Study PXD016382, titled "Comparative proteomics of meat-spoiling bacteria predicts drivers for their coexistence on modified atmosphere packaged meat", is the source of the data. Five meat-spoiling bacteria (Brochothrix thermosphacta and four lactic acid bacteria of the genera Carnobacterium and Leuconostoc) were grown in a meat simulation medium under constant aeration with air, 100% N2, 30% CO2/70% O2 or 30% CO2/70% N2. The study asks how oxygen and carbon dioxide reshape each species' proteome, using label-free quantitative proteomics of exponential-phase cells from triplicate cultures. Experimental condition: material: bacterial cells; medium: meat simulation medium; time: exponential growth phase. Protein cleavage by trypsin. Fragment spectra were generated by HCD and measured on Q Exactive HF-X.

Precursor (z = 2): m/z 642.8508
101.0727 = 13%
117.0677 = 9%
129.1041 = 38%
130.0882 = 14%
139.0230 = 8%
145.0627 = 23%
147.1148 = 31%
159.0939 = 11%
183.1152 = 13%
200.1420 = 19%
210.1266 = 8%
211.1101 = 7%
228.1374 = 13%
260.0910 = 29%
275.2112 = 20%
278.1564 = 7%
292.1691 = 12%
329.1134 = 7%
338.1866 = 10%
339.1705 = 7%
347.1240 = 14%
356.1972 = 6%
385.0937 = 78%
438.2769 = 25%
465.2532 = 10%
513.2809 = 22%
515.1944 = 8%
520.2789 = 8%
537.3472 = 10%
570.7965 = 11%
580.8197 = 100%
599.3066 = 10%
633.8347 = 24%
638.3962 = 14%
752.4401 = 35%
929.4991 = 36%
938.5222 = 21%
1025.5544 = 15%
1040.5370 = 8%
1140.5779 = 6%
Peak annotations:
147.1148,y1
278.1564,y2
929.4991,y8
465.2532,y8^2
228.1374,b2
356.1972,b3
129.1041,y1-H2O
130.0882,y1-NH3
1040.5370,y9-NH3
210.1266,b2-H2O
211.1101,b2-NH3
338.1866,b3-H2O
339.1705,b3-NH3
101.0727,a1
200.1420,a2
Best candidate: QVQPNQAQIMK
Certainty: high, 90%
Mods: none | Elemental formula: C54H93N17O17S | Calculated monoisotopic mass: 1283.6656 Da | Share of listed intensity explained: 30% | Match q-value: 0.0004 | Protein match: Transcription-repair-coupling factor (mfd, A0AB35G2F6)
Probable second peptide in the scan: SGDSWNTVYKK/2 at m/z 642.82, with b2 145.0627, b3 260.0910, y2 275.2112, b4 347.1240, y3 438.2769, y4 537.3472, y5 638.3962, y6 752.4401, y7 938.5222, y8 1025.5544, y9 1140.5779